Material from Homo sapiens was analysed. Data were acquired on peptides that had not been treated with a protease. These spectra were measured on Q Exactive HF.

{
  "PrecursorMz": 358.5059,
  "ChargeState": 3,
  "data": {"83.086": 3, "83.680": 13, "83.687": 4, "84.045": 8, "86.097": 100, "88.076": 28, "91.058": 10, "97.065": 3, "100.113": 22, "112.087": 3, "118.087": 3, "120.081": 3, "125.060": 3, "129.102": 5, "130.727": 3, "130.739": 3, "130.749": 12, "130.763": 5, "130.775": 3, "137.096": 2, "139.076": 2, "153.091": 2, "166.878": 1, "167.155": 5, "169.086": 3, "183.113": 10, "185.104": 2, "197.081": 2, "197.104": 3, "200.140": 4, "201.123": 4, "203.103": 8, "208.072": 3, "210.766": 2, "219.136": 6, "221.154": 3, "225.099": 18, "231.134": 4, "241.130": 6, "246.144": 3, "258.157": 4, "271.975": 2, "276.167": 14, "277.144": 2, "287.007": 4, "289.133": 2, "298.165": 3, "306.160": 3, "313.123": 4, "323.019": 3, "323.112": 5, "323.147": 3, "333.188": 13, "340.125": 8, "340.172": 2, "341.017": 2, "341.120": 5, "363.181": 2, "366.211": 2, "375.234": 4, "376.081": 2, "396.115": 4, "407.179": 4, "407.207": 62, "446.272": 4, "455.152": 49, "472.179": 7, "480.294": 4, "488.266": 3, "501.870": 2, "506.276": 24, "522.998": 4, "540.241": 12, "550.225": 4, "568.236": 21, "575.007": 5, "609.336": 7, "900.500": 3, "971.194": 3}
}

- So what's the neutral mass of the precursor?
  1072.496 Da, obtained as 3 × (m/z − 1.00728).

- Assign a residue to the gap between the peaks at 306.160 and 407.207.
  Difference 101.047, in line with threonine (T) (residue mass 101.048).

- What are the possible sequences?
  SHDDIVTRM [99%]

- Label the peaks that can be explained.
  86.097 (immonium L/I) | 112.087 (immonium R-NH3) | 183.113 (int. VT-H2O) | 197.104 (a2) | 201.123 (int. VT) | 225.099 (b2) | 258.157 (int. TR) | 289.133 (y2-NH3) | 306.160 (y2) | 340.125 (b3) | 407.207 (y3) | 455.152 (b4) | 488.266 (y4-H2O) | 506.276 (y4) | 540.241 (a5) | 550.225 (b5-H2O) | 568.236 (b5)

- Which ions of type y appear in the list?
  y2, y3 and y4.

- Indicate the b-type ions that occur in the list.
  b2, b3, b4 and b5.